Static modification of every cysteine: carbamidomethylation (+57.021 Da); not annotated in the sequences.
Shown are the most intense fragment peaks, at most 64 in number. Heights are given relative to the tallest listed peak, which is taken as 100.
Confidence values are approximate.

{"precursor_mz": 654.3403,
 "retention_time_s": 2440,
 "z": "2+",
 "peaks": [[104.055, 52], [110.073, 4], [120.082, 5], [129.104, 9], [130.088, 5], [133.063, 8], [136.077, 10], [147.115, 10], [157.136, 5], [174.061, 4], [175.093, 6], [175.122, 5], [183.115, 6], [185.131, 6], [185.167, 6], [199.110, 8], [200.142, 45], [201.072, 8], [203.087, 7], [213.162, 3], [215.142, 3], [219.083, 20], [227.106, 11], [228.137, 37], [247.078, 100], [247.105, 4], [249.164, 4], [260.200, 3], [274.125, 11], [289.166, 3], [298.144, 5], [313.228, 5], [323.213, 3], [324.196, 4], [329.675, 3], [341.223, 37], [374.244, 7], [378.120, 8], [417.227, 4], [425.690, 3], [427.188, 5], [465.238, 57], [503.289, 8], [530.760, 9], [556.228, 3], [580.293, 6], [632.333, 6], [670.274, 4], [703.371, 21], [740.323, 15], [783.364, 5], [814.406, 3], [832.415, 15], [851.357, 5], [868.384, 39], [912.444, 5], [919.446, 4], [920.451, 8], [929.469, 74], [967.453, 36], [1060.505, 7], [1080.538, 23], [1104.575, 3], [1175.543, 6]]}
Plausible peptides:
- NLLVQCYQNR, 99%
Precursor mass error: +15.9 ppm
Intensity explained: 32%
Bond coverage: 8 of 9
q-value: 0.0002
Measured neutral mass: 1306.666 Da
Peak labels: 136.08 (immonium Y); 175.12 (y1); 200.14 (a2); 228.14 (b2); 289.17 (y2); 313.23 (a3); 323.21 (b3-H2O); 324.20 (b3-NH3); 341.22 (b3); 417.23 (y3); 580.29 (y4); 740.32 (y5); 851.36 (y6-NH3); 868.38 (y6); 967.45 (y7); 1080.54 (y8)
Another precursor seems to contribute: MDMPEAEENLK (2+, m/z 653.80): 147.12 (y1); 247.08 (b2); 260.20 (y2); 374.24 (y3); 378.12 (b3); 503.29 (y4); 632.33 (y5); 703.37 (y6); 832.42 (y7); 929.47 (y8); 1060.51 (y9); 1175.54 (y10)

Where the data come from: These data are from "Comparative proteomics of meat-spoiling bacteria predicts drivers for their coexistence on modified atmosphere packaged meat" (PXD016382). The proteins were cleaved with trypsin. Fragment spectra were generated by HCD and measured on Q Exactive HF-X.